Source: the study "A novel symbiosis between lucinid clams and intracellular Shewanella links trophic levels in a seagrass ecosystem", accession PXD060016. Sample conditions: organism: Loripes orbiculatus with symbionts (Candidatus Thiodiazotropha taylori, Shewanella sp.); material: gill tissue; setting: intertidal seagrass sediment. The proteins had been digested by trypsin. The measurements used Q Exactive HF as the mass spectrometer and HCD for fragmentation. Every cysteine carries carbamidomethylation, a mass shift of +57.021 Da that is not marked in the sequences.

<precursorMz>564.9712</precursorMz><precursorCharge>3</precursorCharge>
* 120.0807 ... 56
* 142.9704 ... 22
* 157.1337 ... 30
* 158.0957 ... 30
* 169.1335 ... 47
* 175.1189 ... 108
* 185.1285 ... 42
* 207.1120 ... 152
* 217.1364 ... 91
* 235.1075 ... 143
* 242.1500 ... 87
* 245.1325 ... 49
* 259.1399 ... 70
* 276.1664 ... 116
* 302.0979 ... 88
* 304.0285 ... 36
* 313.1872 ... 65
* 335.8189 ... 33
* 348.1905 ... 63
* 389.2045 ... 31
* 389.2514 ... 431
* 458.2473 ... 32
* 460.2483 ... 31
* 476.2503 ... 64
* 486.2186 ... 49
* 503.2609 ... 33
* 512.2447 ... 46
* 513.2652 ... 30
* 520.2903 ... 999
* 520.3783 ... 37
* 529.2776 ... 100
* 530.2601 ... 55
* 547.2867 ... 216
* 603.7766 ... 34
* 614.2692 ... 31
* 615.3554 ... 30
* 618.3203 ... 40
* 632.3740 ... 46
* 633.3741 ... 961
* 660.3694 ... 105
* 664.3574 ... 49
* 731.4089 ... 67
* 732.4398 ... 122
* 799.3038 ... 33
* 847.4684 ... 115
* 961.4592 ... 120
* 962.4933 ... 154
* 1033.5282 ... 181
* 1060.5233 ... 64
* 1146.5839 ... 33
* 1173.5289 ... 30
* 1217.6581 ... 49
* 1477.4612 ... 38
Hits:
#1 SFLQAIADDVLMLTR - near certain, 99%
PTMs: none
Molecular formula: C75H125N19O23S
Matched intensity: 88%
Backbone bonds with an ion: 13 of 14
Protein: Molecular chaperone TorD family protein (JAZ07_09065, A0A9E4N4W9)
Position in protein: 18-32
Assignments: y1 175.1189 | y2 276.1664 | y3 389.2514 | y4 520.2903 | y5 633.3741 | y6 732.4398 | y7 847.4684 | y8 962.4933 | y9 1033.5282 | y11 1217.6581 | b2 235.1075 | b3 348.1905 | b4 476.2503 | b5 547.2867 | b6 660.3694 | b7 731.4089 | b9 961.4592 | b10 1060.5233 | y2-NH3 259.1399 | y4-NH3 503.2609 | y12-H2O^2+ 664.3574 | b5-H2O 529.2776 | b5-NH3 530.2601 | a2 207.1120 | a6 632.3740 | internal-AI-CO 157.1337 | internal-AI 185.1285 | internal-LM-CO 217.1364 | internal-LQ 242.1500 | internal-LM 245.1325 | internal-ADD 302.0979 | internal-LQA 313.1872 | F immonium 120.0807